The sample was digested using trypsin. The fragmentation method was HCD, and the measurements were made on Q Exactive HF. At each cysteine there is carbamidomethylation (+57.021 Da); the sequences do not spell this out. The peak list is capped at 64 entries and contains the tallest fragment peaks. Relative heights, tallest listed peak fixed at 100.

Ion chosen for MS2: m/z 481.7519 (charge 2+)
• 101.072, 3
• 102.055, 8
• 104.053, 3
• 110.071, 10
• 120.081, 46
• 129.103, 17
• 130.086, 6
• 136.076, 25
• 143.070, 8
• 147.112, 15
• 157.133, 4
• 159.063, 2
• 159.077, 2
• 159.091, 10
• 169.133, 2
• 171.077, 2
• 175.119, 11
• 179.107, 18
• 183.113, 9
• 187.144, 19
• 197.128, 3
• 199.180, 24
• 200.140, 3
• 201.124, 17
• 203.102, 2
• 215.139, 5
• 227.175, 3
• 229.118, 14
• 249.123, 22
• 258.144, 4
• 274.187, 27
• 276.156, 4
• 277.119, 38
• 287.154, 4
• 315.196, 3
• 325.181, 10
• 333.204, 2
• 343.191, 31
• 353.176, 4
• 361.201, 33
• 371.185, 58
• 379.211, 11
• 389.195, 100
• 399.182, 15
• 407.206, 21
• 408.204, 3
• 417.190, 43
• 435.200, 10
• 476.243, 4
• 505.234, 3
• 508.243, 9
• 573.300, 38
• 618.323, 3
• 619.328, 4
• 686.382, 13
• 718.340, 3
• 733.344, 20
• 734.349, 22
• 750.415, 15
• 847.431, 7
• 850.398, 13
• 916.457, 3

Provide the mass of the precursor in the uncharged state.
961.489 Da = 2 × (m/z − 1.00728).

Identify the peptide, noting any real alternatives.
FELPSDVR
Estimated confidence: highly likely, 95%

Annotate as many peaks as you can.
immonium F 120.081, b2 277.119, y5 573.300, y2 274.187, a2 249.123, y6 686.382, y1 175.119, immonium E 102.055, y5(2+) 287.154, y4 476.243